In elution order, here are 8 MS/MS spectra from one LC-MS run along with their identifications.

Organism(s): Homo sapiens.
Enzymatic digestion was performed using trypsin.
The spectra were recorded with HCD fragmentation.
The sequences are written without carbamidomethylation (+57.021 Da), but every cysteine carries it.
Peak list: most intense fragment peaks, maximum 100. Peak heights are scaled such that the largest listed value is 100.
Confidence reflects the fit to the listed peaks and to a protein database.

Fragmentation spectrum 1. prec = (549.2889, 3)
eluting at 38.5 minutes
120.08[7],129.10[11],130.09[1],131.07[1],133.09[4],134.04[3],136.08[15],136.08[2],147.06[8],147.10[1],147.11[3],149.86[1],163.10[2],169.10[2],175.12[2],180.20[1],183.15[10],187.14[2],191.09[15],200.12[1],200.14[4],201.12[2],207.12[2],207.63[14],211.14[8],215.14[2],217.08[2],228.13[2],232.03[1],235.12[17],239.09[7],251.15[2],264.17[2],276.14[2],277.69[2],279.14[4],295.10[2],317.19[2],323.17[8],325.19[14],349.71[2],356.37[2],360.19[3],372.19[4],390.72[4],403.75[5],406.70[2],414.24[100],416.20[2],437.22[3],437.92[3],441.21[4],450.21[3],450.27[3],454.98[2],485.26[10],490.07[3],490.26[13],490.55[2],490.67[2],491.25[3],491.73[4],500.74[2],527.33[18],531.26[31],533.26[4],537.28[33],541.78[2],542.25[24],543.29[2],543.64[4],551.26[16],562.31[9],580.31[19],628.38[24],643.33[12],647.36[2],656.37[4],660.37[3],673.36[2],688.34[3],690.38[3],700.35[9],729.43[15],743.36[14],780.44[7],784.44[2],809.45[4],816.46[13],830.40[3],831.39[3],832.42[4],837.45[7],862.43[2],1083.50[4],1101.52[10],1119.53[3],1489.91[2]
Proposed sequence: PLNPSAYSSTTLPAAR (confidence 99%)
Calculated mass: 1644.8471 Da
Precursor error: -1.4 ppm
Source protein: Plakophilin-4 (PKP4, Q99569)
Species: Homo sapiens
Marked peaks: 175.12 (y(1)) | 317.19 (y(3)) | 414.24 (y(4)) | 207.63 (y(4)++) | 527.33 (y(5)) | 264.17 (y(5)++) | 628.38 (y(6)) | 729.43 (y(7)) | 816.46 (y(8)) | 211.14 (b(2)) | 325.19 (b(3)) | 580.31 (b(6)) | 743.36 (b(7)) | 830.40 (b(8)) | 1119.53 (b(11)) | 491.25 (b(5)-H2O) | 1101.52 (b(11)-H2O) | 183.15 (a(2)) | 543.29 (prec-H2O+++) | 169.10 (internal-PA) | 187.14 (internal-TL-CO) | 200.14 (internal-LN-CO) | 215.14 (internal-TL) | 228.13 (internal-LN) | 136.08 (imm(Y))

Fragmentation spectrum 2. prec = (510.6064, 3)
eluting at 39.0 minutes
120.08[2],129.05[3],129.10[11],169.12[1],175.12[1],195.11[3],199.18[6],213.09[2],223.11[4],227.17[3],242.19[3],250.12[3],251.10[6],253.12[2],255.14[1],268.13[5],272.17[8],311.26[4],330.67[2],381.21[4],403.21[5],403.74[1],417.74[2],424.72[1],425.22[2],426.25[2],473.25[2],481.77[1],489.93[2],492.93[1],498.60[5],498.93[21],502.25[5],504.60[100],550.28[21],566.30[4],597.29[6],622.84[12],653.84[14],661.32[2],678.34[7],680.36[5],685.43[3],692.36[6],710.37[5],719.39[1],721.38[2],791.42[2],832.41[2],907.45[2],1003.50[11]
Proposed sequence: [Acetyl]-KDIKPDLQFMPR (confidence 99%)
Calculated mass: 1528.8072 Da
Precursor error: -6.4 ppm
Source protein: Cadherin-8 (CDH8, P55286)
Species: Homo sapiens
Marked peaks: 175.12 (y(1)) | 272.17 (y(2)) | 403.21 (y(3)) | 550.28 (y(4)) | 678.34 (y(5)) | 791.42 (y(6)) | 1003.50 (y(8)) | 502.25 (y(8)++) | 566.30 (y(9)++) | 622.84 (y(10)++) | 680.36 (y(11)++) | 255.14 (y(2)-NH3) | 661.32 (y(5)-NH3) | 268.13 (b(2)-H2O) | 381.21 (b(3)-H2O) | 721.38 (b(6)-H2O) | 417.74 (b(7)-H2O++) | 481.77 (b(8)-H2O++) | 504.60 (prec-H2O+++) | 213.09 (internal-PD) | 242.19 (internal-IK) | 120.08 (imm(F))

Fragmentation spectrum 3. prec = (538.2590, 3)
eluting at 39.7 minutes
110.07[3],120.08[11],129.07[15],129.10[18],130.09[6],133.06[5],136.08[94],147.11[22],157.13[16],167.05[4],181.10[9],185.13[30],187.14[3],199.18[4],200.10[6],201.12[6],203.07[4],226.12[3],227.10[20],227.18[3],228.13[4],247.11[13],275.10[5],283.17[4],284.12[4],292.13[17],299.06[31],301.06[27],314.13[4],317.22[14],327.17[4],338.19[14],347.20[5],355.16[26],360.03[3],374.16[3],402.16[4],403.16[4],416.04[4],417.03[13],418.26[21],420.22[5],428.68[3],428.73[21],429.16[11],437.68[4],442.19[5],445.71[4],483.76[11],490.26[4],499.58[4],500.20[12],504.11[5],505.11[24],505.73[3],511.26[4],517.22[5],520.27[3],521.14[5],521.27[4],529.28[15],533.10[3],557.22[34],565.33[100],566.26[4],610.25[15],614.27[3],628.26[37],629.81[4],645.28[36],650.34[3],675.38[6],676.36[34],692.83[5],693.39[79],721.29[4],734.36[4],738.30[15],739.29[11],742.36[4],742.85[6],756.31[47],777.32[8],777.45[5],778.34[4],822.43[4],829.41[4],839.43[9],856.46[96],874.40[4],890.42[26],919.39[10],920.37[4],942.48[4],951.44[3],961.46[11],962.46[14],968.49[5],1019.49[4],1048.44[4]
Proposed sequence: AGPESDAQYQFTGIK selected as M+1 (confidence 90%)
Calculated mass: 1610.7577 Da
Source protein: ATP synthase F(0) complex subunit k, mitochondrial (ATP5MK, Q96IX5)
Species: Homo sapiens
Marked peaks: 147.11 (y(1)) | 317.22 (y(3)) | 418.26 (y(4)) | 565.33 (y(5)) | 283.17 (y(5)++) | 693.39 (y(6)) | 347.20 (y(6)++) | 856.46 (y(7)) | 428.73 (y(7)++) | 742.36 (y(13)++) | 129.07 (b(2)) | 226.12 (b(3)) | 355.16 (b(4)) | 442.19 (b(5)) | 557.22 (b(6)) | 628.26 (b(7)) | 756.31 (b(8)) | 919.39 (b(9)) | 129.10 (y(1)-H2O) | 130.09 (y(1)-NH3) | 201.12 (y(4)-NH3++) | 675.38 (y(6)-H2O) | 676.36 (y(6)-NH3) | 338.19 (y(6)-H2O++) | 839.43 (y(7)-NH3) | 420.22 (y(7)-NH3++) | 483.76 (y(8)-H2O++) | 610.25 (b(7)-H2O) | 738.30 (b(8)-H2O) | 739.29 (b(8)-NH3) | 327.17 (a(4)) | 200.10 (internal-AQ) | 203.07 (internal-SD) | 227.10 (internal-PE) | 284.12 (internal-GPE) | 292.13 (internal-QY) | 314.13 (internal-PES) | 402.16 (internal-SDAQ) | 429.16 (internal-PESD) | 500.20 (internal-PESDA) | 120.08 (imm(F)) | 136.08 (imm(Y))

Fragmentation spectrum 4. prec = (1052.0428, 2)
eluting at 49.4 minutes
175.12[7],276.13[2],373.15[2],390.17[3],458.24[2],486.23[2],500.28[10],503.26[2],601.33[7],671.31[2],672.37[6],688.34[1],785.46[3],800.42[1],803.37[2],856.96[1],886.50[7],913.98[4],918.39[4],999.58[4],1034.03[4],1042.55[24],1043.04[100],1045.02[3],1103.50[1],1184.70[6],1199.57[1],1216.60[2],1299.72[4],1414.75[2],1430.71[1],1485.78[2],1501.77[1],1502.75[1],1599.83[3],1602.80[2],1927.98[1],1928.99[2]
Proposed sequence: QFNINADDGKITLATPLDR selected as M+1 (confidence 90%)
Calculated mass: 2101.0804 Da
Source protein: Cadherin-8 (CDH8, P55286)
Species: Homo sapiens
Marked peaks: 175.12 (y(1)) | 500.28 (y(4)) | 601.33 (y(5)) | 672.37 (y(6)) | 785.46 (y(7)) | 886.50 (y(8)) | 999.58 (y(9)) | 1184.70 (y(11)) | 1299.72 (y(12)) | 1414.75 (y(13)) | 1485.78 (y(14)) | 1599.83 (y(15)) | 800.42 (y(15)++) | 856.96 (y(16)++) | 913.98 (y(17)++) | 276.13 (b(2)) | 390.17 (b(3)) | 503.26 (b(4)) | 688.34 (b(6)) | 803.37 (b(7)) | 918.39 (b(8)) | 1103.50 (b(10)) | 1216.60 (b(11)) | 1430.71 (b(13)) | 1501.77 (b(14)) | 1602.80 (b(15)) | 1927.98 (b(18)) | 373.15 (b(3)-NH3) | 486.23 (b(4)-NH3) | 671.31 (b(6)-NH3) | 1199.57 (b(11)-NH3) | 1042.55 (prec-H2O++) | 1043.04 (prec-NH3++) | 1928.99 (b(18) 13C)

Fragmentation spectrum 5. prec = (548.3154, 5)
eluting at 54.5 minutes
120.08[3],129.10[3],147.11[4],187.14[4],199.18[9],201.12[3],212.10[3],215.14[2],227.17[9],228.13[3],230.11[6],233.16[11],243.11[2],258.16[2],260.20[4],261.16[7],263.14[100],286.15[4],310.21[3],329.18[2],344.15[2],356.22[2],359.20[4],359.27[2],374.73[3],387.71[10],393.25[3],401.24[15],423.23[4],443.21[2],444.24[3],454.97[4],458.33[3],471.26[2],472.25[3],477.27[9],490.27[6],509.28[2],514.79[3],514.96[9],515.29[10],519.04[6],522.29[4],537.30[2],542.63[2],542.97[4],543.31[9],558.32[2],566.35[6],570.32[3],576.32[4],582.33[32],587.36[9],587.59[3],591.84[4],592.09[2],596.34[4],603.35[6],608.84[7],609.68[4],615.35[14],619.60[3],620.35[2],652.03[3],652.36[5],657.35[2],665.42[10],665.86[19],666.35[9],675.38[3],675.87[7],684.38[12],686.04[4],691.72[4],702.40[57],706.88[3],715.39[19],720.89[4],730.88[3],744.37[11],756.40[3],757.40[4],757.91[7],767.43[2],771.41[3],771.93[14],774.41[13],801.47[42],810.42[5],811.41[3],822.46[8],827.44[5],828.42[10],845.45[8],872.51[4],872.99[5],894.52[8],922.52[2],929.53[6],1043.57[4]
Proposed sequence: LLEPLVTQVTTLVNTNSKGPSNKKR (confidence 99%)
Calculated mass: 2736.5498 Da
Precursor error: -3.3 ppm
Source protein: Catenin alpha-1 (CTNNA1, P35221)
Species: Homo sapiens
Marked peaks: 558.32 (y(10)++) | 608.84 (y(11)++) | 665.86 (y(12)++) | 444.24 (y(12)+++) | 715.39 (y(13)++) | 477.27 (y(13)+++) | 771.93 (y(14)++) | 514.96 (y(14)+++) | 822.46 (y(15)++) | 872.99 (y(16)++) | 582.33 (y(16)+++) | 922.52 (y(17)++) | 615.35 (y(17)+++) | 691.72 (y(19)+++) | 227.17 (b(2)) | 356.22 (b(3)) | 566.35 (b(5)) | 665.42 (b(6)) | 894.52 (b(8)) | 657.35 (y(12)-NH3++) | 706.88 (y(13)-NH3++) | 199.18 (a(2)) | 310.21 (internal-PLV) | 329.18 (internal-VTQ) | 515.29 (y(14)+++ 13C)

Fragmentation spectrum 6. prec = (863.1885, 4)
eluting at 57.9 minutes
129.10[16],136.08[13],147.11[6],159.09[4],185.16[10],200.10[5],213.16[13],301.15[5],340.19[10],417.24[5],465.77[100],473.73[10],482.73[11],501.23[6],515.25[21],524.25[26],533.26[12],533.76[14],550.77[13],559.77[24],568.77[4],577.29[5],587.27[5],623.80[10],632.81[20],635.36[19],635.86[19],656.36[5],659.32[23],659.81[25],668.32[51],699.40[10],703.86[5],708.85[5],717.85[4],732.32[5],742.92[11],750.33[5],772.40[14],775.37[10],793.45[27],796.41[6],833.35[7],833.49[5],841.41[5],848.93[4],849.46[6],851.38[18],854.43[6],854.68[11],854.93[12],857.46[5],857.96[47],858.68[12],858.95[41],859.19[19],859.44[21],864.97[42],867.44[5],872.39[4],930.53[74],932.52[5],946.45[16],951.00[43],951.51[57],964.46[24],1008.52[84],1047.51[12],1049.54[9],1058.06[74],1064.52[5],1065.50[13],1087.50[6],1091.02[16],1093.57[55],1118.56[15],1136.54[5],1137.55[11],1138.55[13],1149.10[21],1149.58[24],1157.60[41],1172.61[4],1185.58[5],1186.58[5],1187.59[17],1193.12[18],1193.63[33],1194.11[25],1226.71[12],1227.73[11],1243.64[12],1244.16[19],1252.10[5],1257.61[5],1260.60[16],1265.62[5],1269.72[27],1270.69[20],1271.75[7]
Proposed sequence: EEKAEYTLTAQAVDWETSKPLEPPSEFIIK (confidence 99%)
Calculated mass: 3448.7290 Da
Precursor error: -1.2 ppm
Source protein: Cadherin-8 (CDH8, P55286)
Species: Homo sapiens
Marked peaks: 147.11 (y(1)) | 417.24 (y(7)++) | 930.53 (y(8)) | 465.77 (y(8)++) | 1269.72 (y(11)) | 635.36 (y(11)++) | 699.40 (y(12)++) | 742.92 (y(13)++) | 793.45 (y(14)++) | 857.96 (y(15)++) | 951.00 (y(16)++) | 1008.52 (y(17)++) | 1058.06 (y(18)++) | 1093.57 (y(19)++) | 1157.60 (y(20)++) | 1193.12 (y(21)++) | 1243.64 (y(22)++) | 587.27 (b(5)) | 750.33 (b(6)) | 851.38 (b(7)) | 964.46 (b(8)) | 482.73 (b(8)++) | 1065.50 (b(9)) | 533.26 (b(9)++) | 1136.54 (b(10)) | 568.77 (b(10)++) | 632.81 (b(11)++) | 668.32 (b(12)++) | 717.85 (b(13)++) | 775.37 (b(14)++) | 1091.02 (b(19)++) | 1260.60 (b(22)++) | 129.10 (y(1)-H2O) | 849.46 (y(15)-NH3++) | 1049.54 (y(18)-NH3++) | 1149.10 (y(20)-NH3++) | 732.32 (b(6)-H2O) | 946.45 (b(8)-H2O) | 473.73 (b(8)-H2O++) | 1047.51 (b(9)-H2O) | 524.25 (b(9)-H2O++) | 559.77 (b(10)-H2O++) | 623.80 (b(11)-H2O++) | 659.32 (b(12)-H2O++) | 659.81 (b(12)-NH3++) | 708.85 (b(13)-H2O++) | 1187.59 (b(21)-NH3++) | 1252.10 (b(22)-NH3++) | 858.68 (prec-H2O++++) | 200.10 (internal-AQ) | 301.15 (internal-TAQ) | 340.19 (internal-PLE) | 136.08 (imm(Y)) | 159.09 (imm(W)) | 533.76 (b(9)++ 13C) | 635.86 (y(11)++ 13C) | 951.51 (y(16)++ 13C) | 1193.63 (y(21)++ 13C)

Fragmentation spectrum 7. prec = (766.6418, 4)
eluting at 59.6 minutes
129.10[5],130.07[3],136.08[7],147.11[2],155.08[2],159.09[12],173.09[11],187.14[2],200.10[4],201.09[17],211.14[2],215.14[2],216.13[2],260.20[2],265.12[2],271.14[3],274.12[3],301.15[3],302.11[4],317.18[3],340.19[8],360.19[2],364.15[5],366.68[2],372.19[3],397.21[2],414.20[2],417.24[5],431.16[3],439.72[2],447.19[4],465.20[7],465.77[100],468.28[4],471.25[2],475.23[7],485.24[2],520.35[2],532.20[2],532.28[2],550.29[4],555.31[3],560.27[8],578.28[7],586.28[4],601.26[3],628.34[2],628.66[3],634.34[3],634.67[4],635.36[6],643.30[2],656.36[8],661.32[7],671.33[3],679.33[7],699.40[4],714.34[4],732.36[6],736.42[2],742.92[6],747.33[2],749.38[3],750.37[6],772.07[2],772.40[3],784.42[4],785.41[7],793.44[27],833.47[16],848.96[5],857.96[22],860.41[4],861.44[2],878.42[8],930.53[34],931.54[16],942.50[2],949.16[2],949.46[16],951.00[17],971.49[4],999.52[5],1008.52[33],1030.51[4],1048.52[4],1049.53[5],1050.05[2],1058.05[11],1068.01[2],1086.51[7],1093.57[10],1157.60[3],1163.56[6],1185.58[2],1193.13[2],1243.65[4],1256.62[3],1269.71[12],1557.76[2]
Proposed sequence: AEYTLTAQAVDWETSKPLEPPSEFIIK (confidence 99%)
Calculated mass: 3062.5488 Da
Precursor error: -3.5 ppm
Source protein: Cadherin-8 (CDH8, P55286)
Species: Homo sapiens
Marked peaks: 147.11 (y(1)) | 260.20 (y(2)) | 187.14 (y(3)++) | 520.35 (y(4)) | 736.42 (y(6)) | 833.47 (y(7)) | 417.24 (y(7)++) | 930.53 (y(8)) | 465.77 (y(8)++) | 1269.71 (y(11)) | 635.36 (y(11)++) | 699.40 (y(12)++) | 742.92 (y(13)++) | 793.44 (y(14)++) | 857.96 (y(15)++) | 951.00 (y(16)++) | 634.34 (y(16)+++) | 1008.52 (y(17)++) | 1058.05 (y(18)++) | 1093.57 (y(19)++) | 1157.60 (y(20)++) | 772.07 (y(20)+++) | 1193.13 (y(21)++) | 1243.65 (y(22)++) | 201.09 (b(2)) | 364.15 (b(3)) | 465.20 (b(4)) | 578.28 (b(5)) | 679.33 (b(6)) | 750.37 (b(7)) | 878.42 (b(8)) | 949.46 (b(9)) | 1048.52 (b(10)) | 1163.56 (b(11)) | 129.10 (y(1)-H2O) | 848.96 (y(15)-H2O++) | 942.50 (y(16)-NH3++) | 999.52 (y(17)-H2O++) | 1049.53 (y(18)-NH3++) | 447.19 (b(4)-H2O) | 560.27 (b(5)-H2O) | 661.32 (b(6)-H2O) | 732.36 (b(7)-H2O) | 860.41 (b(8)-H2O) | 1030.51 (b(10)-H2O) | 173.09 (a(2)) | 550.29 (a(5)) | 200.10 (internal-AQ) | 211.14 (internal-PL) | 215.14 (internal-TL) | 216.13 (internal-SK) | 265.12 (internal-YT) | 271.14 (internal-AQA) | 274.12 (internal-DW-CO) | 301.15 (internal-TAQ) | 302.11 (internal-DW) | 317.18 (internal-TSK) | 340.19 (internal-PLE) | 372.19 (internal-TAQA) | 414.20 (internal-QAVD) | 431.16 (internal-DWE) | 468.28 (internal-KPLE) | 532.20 (internal-DWET) | 136.08 (imm(Y)) | 159.09 (imm(W)) | 634.67 (y(16)+++ 13C)

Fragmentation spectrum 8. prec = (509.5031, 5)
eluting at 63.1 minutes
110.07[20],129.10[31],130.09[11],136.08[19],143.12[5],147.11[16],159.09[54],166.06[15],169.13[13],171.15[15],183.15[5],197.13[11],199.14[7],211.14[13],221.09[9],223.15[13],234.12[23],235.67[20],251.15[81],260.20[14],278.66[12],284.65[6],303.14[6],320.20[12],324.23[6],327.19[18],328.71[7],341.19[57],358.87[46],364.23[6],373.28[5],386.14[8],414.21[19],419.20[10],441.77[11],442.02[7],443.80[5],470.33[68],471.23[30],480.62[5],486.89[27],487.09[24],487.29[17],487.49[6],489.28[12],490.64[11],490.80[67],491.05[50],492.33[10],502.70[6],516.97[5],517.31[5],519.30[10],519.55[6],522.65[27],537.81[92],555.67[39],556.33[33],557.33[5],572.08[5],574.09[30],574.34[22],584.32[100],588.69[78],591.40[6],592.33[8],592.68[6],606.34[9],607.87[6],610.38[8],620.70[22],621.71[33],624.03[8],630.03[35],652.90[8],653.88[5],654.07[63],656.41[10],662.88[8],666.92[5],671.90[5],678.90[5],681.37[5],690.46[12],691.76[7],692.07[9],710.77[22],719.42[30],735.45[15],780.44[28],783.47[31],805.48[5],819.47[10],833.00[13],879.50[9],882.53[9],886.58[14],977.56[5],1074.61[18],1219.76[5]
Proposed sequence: LHYGLPVVVKLLHPPSHWPLIK (confidence 99%)
Calculated mass: 2542.4940 Da
Precursor error: -5.9 ppm
Source protein: Catenin beta-1 (CTNNB1, P35222)
Species: Homo sapiens
Marked peaks: 147.11 (y(1)) | 260.20 (y(2)) | 373.28 (y(3)) | 470.33 (y(4)) | 235.67 (y(4)++) | 656.41 (y(5)) | 328.71 (y(5)++) | 977.56 (y(8)) | 489.28 (y(8)++) | 1074.61 (y(9)) | 537.81 (y(9)++) | 358.87 (y(9)+++) | 606.34 (y(10)++) | 662.88 (y(11)++) | 719.42 (y(12)++) | 783.47 (y(13)++) | 522.65 (y(13)+++) | 833.00 (y(14)++) | 555.67 (y(14)+++) | 882.53 (y(15)++) | 588.69 (y(15)+++) | 621.71 (y(16)+++) | 654.07 (y(17)+++) | 691.76 (y(18)+++) | 710.77 (y(19)+++) | 486.89 (y(21)^5) | 251.15 (b(2)) | 414.21 (b(3)) | 471.23 (b(4)) | 584.32 (b(5)) | 681.37 (b(6)) | 341.19 (b(6)++) | 780.44 (b(7)) | 879.50 (b(8)) | 1219.76 (b(11)) | 610.38 (b(11)++) | 666.92 (b(12)++) | 735.45 (b(13)++) | 490.64 (b(13)+++) | 630.03 (b(17)+++) | 129.10 (y(1)-H2O) | 130.09 (y(1)-NH3) | 320.20 (y(5)-NH3++) | 223.15 (a(2)) | 169.13 (internal-PV-CO) | 171.15 (internal-VV-CO) | 183.15 (internal-LP-CO) | 197.13 (internal-PV) | 199.14 (internal-VV) | 211.14 (internal-LP) | 221.09 (internal-YG) | 324.23 (internal-PLI) | 364.23 (internal-LLH) | 419.20 (internal-HPPS) | 492.33 (internal-KLLH) | 110.07 (imm(H)) | 136.08 (imm(Y)) | 159.09 (imm(W)) | 487.09 (y(21)^5 13C) | 487.29 (y(21)^5 13C2) | 487.49 (y(21)^5 13C3)